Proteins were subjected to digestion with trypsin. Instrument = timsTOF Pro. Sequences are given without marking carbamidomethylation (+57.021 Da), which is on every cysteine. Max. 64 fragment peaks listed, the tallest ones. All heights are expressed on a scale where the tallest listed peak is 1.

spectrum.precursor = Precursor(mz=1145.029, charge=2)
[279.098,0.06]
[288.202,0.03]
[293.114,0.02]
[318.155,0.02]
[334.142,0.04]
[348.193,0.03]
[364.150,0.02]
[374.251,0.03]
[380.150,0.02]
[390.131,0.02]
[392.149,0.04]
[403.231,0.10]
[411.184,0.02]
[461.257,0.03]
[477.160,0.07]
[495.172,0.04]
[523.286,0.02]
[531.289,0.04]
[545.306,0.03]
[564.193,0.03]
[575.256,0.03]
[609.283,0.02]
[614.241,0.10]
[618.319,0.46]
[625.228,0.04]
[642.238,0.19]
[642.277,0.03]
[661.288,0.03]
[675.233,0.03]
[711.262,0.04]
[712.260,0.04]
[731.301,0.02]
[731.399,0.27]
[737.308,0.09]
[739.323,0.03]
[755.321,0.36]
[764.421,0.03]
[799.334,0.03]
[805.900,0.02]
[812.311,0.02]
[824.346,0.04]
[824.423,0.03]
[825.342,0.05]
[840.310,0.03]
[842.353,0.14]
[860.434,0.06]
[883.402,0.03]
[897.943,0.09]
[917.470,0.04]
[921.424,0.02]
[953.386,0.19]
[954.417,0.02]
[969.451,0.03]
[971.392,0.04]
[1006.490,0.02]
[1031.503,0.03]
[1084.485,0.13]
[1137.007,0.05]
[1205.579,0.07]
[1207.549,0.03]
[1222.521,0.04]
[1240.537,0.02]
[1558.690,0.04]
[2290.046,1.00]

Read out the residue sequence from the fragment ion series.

The precursor m/z of 1145.029 at charge 2+ translates to a neutral mass of 2288.043 Da.

From a start of water plus a proton (19.018), the y ions read from the C-terminal end:
y2 288.202: +269.184 = a gap, perhaps L/I + R
y3 403.231: +115.029 = D
y4 531.289: +128.058 = Q
y5 618.319: +87.030 = S
y6 731.399: +113.080 = L/I
y7 860.434: +129.035 = E
y8 917.470: +57.036 = G
y9 1031.503: +114.033 = N
y11 1205.579: +174.076 = a mass that would fit S + S
From the last y ion up to MH+: 1083.47 = a stretch that the mass alone does not identify

b-ion ladder, read starting at the N-terminus, from a single proton (1.007):
b2 279.098: +278.091 = a gap, perhaps D + Y, or F + M, or M + M(+15.99)
b4 495.172: +216.074 = a gap, perhaps D + T, or E + S
b5 642.238: +147.066 = F
b6 755.321: +113.083 = L/I
b7 842.353: +87.032 = S
b8 971.392: +129.039 = E
b9 1084.485: +113.093 = L/I

Sequence with mass gaps: (278.091 Da)(216.074 Da)FLSEL(174.076 Da)NGELSQD(269.184 Da). L stands for leucine or isoleucine, which have the same mass.

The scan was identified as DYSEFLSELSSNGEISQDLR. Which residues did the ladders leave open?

Gap 278.091 -> DY (278.090)
Gap 216.074 -> SE (216.075)
Gap 174.076 -> SS (174.064)
Gap 269.184 -> LR (269.185)
Peptide mass: 2288.044 Da (calculated).

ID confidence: secure
Explained peaks: 279.098 = b2 | 288.202 = y2 | 348.193 = internal-FLS | 364.150 = internal-SEF | 403.231 = y3 | 477.160 = b4-H2O | 495.172 = b4 | 531.289 = y4 | 614.241 = a5 | 618.319 = y5 | 642.238 = b5 | 731.399 = y6 | 737.308 = b6-H2O | 755.321 = b6 | 824.346 = b7-H2O | 824.423 = y15^2 | 842.353 = b7 | 860.434 = y7 | 897.943 = y16^2 | 917.470 = y8 | 953.386 = b8-H2O | 971.392 = b8 | 1031.503 = y9 | 1084.485 = b9 | 1205.579 = y11 | 1240.537 = b11-H2O